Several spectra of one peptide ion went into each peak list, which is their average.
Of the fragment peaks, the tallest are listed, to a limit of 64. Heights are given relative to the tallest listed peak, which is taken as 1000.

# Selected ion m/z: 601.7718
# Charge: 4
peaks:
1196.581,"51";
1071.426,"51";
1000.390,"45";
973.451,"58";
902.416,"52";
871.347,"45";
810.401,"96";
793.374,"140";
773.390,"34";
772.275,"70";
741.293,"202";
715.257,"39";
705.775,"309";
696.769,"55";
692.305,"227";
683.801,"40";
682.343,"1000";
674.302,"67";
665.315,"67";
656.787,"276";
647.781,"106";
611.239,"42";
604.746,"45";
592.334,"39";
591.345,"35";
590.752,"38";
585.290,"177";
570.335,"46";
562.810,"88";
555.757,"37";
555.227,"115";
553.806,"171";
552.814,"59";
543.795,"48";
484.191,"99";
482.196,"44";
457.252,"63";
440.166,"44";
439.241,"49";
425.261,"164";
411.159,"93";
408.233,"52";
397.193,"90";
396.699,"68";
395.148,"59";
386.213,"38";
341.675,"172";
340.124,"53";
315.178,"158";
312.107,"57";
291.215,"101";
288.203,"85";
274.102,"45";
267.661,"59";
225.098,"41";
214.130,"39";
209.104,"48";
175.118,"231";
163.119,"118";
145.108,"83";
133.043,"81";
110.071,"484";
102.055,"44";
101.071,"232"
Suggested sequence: [+144.1021]-S[+79.9663]TAAC[+57.0215]GVEAHSDAIQPC[+57.0215]HIR (98%)
Molecular formula: C92[13C]3H155N31[15N]O35PS2; Calculated mass: 2403.0583 Da; Explained intensity: 82%; Backbone bonds with an ion: 17 of 19; Order not shown by the fragments: T2-A3, S11-D12
Peak annotations:
101.07: Imm-Q
102.06: Imm-E
110.07: Imm-H
133.04: Imm-C(cam)
145.11: intact tag
175.12: y1
209.10: AH internal
225.10: HS internal
274.10: SDA internal
288.20: y2
312.11: b1
315.18: b2-H3PO4
340.12: HSD internal
341.68: y5 2+
386.21: b3-H3PO4
395.15: b2-H2O
397.19: y6-NH3 2+
408.23: y3-NH3
411.16: AHSD internal
425.26: y3
457.25: b4-H3PO4
484.19: b3
555.23: b4
555.76: b10-H3PO4 2+
585.29: y4
604.75: b10 2+
656.79: b12-H3PO4 2+
665.32: y5-NH3
674.30: b6-H3PO4
682.34: y5
692.31: b13-H3PO4 2+
696.77: b12-H2O 2+
705.78: b12 2+
715.26: b5
741.29: b13 2+
772.28: b6
793.37: y6-NH3
810.40: y6
871.35: b7
902.42: b8-H3PO4
973.45: b9-H3PO4
1000.39: b8
1071.43: b9
1196.58: y10

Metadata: Sample origin: Mus musculus. Fragmentation: HCD.